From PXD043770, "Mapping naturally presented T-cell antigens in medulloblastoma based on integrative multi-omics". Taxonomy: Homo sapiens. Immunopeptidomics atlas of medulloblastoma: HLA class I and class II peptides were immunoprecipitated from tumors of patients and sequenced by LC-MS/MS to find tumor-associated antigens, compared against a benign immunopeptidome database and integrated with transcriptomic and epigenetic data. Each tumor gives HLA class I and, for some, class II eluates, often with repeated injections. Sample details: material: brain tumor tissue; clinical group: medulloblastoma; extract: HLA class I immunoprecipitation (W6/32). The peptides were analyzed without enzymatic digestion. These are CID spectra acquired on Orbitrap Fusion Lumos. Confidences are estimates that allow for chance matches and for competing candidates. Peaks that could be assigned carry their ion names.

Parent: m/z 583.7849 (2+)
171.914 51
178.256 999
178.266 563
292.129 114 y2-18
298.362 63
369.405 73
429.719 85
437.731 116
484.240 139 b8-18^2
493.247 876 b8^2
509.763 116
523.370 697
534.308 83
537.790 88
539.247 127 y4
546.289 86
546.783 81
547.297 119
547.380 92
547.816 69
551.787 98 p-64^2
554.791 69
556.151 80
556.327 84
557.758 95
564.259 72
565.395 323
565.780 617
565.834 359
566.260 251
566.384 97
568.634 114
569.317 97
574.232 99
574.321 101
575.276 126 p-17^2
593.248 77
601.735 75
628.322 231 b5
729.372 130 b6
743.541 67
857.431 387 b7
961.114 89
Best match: M[Oxidation]PRVQTQQY
How sure: high, 99%
Elemental formula: C49H79N15O16S
Share of listed intensity explained: 27%
Cleavages seen: 4 of 8
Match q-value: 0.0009
From protein: Protein transport protein Sec31A (SEC31A, O94979)
Residues: 823-831
Precursor neutral mass: 1165.555 Da